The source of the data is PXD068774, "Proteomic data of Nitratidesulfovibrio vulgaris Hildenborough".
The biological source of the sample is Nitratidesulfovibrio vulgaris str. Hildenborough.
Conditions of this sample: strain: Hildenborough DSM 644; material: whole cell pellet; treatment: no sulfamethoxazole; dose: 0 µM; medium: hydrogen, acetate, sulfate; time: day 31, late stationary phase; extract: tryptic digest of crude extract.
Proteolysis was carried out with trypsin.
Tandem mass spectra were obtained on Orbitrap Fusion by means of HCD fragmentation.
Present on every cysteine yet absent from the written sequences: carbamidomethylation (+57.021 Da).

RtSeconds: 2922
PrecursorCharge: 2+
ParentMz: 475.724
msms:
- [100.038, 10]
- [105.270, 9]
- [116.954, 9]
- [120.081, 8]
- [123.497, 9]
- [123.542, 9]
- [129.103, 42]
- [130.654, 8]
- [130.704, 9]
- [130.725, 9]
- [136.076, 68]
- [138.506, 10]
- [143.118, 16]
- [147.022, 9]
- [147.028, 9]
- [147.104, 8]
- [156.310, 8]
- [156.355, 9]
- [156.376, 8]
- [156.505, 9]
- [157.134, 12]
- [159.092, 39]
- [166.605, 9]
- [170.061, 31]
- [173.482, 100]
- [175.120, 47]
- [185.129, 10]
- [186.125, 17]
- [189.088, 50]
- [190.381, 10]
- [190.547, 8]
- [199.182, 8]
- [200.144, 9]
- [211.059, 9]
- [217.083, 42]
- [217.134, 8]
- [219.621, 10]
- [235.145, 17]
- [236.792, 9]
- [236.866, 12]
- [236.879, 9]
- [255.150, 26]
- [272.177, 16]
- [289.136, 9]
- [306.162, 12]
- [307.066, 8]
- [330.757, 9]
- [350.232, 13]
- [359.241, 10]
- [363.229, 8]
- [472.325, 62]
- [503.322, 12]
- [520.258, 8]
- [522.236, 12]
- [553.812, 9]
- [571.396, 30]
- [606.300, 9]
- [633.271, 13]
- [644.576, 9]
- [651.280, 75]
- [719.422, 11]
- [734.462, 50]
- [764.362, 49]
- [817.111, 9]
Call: WLESEMR, probability 98%
Molecular formula: C41H63N11O13S
Share of listed intensity explained: 22%
Bonds covered: 5 of 6
From protein: GTPase Der (der, Q725L9)
Organism: Nitratidesulfovibrio vulgaris
Precursor neutral mass: 949.433 Da
Residues whose order the peaks leave open: S4-E5
Peak annotations: 159.09 immonium W | 175.12 y1 | 272.18 a2 | 289.14 y2-NH3 | 306.16 y2 | 522.24 y4 | 633.27 y5-H2O | 651.28 y5 | 764.36 y6